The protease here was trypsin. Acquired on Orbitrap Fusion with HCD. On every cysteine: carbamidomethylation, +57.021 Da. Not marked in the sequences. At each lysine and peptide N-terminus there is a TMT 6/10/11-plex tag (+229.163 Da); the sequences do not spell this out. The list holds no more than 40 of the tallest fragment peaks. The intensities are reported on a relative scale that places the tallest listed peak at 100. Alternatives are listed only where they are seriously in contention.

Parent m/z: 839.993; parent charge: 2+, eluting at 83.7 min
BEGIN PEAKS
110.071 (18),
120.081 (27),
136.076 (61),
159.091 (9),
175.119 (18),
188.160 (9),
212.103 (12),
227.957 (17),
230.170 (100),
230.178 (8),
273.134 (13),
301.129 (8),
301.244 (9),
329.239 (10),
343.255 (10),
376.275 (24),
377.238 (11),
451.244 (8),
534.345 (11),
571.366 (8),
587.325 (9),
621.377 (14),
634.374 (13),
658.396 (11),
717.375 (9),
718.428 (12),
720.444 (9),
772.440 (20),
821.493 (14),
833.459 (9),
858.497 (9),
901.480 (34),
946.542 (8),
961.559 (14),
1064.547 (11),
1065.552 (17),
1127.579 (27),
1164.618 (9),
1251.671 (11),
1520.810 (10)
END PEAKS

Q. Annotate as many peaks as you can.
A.
  376.28 y1 +K
  718.43 y4 +NVE
  833.46 y5 +D
  946.54 y6 +I
  377.24 b1 +F
  634.37 b4 +LGS
  961.56 b7 +VID
  120.08 Imm-F
  230.17 tag ion

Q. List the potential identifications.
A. FLGSVIDNVEK (99%)

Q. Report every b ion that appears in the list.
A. b1, b4 and b7.

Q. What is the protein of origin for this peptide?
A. Nucleoporin Nup188 (Nup188, A0A0B4K859), residues 663 to 673.

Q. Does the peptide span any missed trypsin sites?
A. Count: 0.

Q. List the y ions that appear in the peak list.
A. y1, y4, y5 and y6.